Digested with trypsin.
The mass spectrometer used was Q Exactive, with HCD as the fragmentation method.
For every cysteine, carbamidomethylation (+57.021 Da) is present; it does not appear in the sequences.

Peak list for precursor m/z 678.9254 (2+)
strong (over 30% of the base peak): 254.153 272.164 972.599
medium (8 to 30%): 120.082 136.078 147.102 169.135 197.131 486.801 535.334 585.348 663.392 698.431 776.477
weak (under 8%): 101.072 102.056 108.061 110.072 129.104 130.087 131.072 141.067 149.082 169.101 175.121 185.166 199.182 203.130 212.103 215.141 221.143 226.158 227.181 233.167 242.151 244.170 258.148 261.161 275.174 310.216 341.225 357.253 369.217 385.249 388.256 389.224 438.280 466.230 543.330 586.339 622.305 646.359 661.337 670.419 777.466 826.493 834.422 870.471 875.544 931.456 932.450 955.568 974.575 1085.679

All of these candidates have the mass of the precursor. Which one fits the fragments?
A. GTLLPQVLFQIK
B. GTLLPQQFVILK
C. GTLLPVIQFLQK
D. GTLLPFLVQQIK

Answer: C

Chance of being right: 99%
Fragment matches: 101.072 [Q immonium], 120.082 [F immonium], 129.104 [y1-H2O], 130.087 [y1-NH3], 141.067 [b2-H2O], 169.135 [internal-PV-CO], 197.131 [internal-PV], 215.141 [internal-TL], 233.167 [internal-FL-CO], 242.151 [internal-IQ], 244.170 [a3], 254.153 [b3-H2O], 258.148 [y2-NH3], 261.161 [internal-FL], 272.164 [b3], 275.174 [y2], 310.216 [internal-LPV], 341.225 [internal-VIQ], 357.253 [a4], 385.249 [b4], 388.256 [y3], 389.224 [internal-IQF], 438.280 [y7^2+], 486.801 [y8^2+], 535.334 [y4], 585.348 [internal-PVIQF], 646.359 [y5-NH3], 663.392 [y5], 670.419 [parent-NH3^2+], 698.431 [internal-PVIQFL], 776.477 [y6], 875.544 [y7], 955.568 [y8-NH3], 972.599 [y8], 1085.679 [y9]